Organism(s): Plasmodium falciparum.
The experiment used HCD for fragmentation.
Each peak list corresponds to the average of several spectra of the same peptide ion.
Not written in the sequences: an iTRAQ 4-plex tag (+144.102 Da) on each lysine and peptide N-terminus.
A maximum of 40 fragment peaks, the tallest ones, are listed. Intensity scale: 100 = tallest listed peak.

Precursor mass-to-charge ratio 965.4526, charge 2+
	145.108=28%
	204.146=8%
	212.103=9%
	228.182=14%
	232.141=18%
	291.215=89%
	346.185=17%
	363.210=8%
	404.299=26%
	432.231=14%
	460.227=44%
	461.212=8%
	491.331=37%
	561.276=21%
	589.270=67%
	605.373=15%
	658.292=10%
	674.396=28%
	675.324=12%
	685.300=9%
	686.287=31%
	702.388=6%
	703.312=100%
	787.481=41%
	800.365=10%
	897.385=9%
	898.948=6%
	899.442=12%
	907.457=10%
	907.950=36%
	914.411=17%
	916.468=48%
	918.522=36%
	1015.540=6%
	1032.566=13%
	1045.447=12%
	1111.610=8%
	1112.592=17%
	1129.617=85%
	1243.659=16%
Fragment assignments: 145.108 = intact tag, 204.146 = a1+, 212.103 = internal NP, 232.141 = b1+, 291.215 = y1+, 346.185 = b2+, 404.299 = y2+, 432.231 = a3+, 460.227 = b3+, 491.331 = y3+, 561.276 = a4+, 589.270 = b4+, 605.373 = y4+, 674.396 = y5-H3PO4+, 675.324 = a5+, 685.300 = b5-H2O+, 686.287 = b5-NH3+, 703.312 = b5+, 787.481 = y6-H3PO4+, 800.365 = b6+, 897.385 = b7-NH3+, 914.411 = b7+, 916.468 = prec-H3PO4++, 918.522 = y7-H3PO4+, 1032.566 = y8-H3PO4+, 1045.447 = b8+, 1129.617 = y9-H3PO4+, 1243.659 = y10-H3PO4+
Putative peptide: SNNENPNMLS[+79.9663]NSLK
Certainty: 0.99
Explained intensity: 86% | Backbone bonds with an ion: 12 of 13 | Residues the ladder does not order: L9-S10